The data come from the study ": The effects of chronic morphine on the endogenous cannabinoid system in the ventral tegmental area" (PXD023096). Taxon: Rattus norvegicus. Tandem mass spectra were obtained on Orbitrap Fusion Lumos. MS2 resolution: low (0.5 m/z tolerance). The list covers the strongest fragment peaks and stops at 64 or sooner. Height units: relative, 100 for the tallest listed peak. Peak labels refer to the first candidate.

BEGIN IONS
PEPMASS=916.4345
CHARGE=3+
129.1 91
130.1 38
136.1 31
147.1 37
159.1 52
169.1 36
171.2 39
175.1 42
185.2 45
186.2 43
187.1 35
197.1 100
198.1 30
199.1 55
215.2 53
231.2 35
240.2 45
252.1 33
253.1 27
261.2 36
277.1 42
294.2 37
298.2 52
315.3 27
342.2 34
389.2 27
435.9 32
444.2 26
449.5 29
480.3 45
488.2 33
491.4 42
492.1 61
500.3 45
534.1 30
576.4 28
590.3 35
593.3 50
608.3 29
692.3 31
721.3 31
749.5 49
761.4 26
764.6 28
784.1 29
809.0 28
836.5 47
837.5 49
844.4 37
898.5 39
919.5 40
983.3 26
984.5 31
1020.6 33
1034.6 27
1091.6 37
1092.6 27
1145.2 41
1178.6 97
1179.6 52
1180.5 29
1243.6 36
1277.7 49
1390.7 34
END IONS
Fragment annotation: no ion series assigned
Proposed peptide: unassigned
Precursor neutral mass: 2746.282 Da